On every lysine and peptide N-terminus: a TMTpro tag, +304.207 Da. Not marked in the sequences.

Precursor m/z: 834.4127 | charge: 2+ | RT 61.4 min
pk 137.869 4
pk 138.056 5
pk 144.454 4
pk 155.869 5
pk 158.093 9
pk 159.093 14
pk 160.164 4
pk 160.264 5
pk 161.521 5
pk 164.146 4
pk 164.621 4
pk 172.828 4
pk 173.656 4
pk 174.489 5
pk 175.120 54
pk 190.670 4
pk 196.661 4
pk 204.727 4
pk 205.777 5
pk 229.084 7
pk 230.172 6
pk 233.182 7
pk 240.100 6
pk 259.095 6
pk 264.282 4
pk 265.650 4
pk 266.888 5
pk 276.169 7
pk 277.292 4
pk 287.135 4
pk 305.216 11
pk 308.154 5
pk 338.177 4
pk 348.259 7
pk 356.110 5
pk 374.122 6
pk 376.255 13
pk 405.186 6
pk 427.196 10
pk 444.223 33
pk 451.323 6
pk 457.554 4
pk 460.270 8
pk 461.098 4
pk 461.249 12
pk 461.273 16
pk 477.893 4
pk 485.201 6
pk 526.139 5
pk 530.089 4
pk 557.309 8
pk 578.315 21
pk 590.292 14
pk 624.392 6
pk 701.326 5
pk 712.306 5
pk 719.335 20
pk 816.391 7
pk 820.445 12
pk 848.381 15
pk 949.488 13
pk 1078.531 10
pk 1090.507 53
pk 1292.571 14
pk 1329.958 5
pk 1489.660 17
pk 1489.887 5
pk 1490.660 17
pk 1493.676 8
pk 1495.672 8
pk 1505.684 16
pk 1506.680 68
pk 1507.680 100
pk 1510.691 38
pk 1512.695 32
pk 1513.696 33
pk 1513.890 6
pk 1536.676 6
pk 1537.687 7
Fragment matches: 175.120 -> y1 +R, 276.169 -> y2 +T, 461.249 -> y4 +NA, 590.292 -> y5 +E, 719.335 -> y6 +E, 848.381 -> y7 +E, 1090.507 -> y9 +LE, 1292.571 -> y11 +SD, 376.255 -> b1 +A, 578.315 -> b3 +SD, 820.445 -> b5 +LE, 949.488 -> b6 +E, 1078.531 -> b7 +E, 158.093 -> y1-NH3, 444.223 -> y4-NH3, 701.326 -> y6-H2O, 348.259 -> a1, 287.135 -> NAT internal, 305.216 -> cleaved tag
Top candidate: ASDLEEEENATR (almost certain, 99%)
Modifications: only the fixed ones
Formula: C61[13C]7H111N17[15N]2O29
Precursor error: +8.3 ppm
Intensity explained: 35%
Cleavages seen: 8 of 11
Protein's organism: Mus musculus
Observed mass: 1666.811 Da

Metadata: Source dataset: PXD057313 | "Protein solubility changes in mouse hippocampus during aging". Sample organism: Mus musculus. Recorded for this sample: run type: fraction series; material: hippocampus; fraction: 9. Enzyme used for proteolysis: trypsin. Acquisition: HCD on Orbitrap Exploris 480.